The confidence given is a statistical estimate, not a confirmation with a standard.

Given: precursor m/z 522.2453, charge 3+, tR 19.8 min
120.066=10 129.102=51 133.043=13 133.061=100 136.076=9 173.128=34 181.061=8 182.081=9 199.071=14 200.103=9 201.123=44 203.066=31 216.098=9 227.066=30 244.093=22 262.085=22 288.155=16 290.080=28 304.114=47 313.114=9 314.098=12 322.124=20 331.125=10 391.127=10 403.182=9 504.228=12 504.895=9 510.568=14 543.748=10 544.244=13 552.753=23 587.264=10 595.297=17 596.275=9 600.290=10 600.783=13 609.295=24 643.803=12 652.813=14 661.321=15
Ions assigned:
133.06: y1
201.12: internal-LS
173.13: internal-LS-CO
290.08: b2
609.30: b10^2
552.75: b9^2
262.09: a2
244.09: y2-NH3
652.81: b11^2
600.78: b10-NH3^2
544.24: b9-NH3^2
133.04: a1
643.80: b11-H2O^2
391.13: b3
600.29: b10-H2O^2
543.75: b9-H2O^2
331.13: y3-NH3
216.10: internal-SQ
200.10: internal-AQ
Shortlist:
1. C[+57.0215]ETKKEAQELSQN, firm, 99%
Modified residues: carbamidomethylation on C1 | Calculated mass: 1563.7199 Da | Precursor error: -3.7 ppm | Matched intensity: 54% | Bond coverage: 6 of 12 | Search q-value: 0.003 | From protein: Nucleolar RNA helicase 2 (DDX21, Q9NR30) | Position in protein: 445-457 | Protein's organism: Homo sapiens | Cleavage: one end was not made by the enzyme | Order not shown by the fragments: C1-E2, K4-E9

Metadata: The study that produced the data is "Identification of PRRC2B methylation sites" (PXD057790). The sample originates from Homo sapiens. The peptides result from digestion with chymotrypsin. Recorded with HCD fragmentation (instrument: Q Exactive).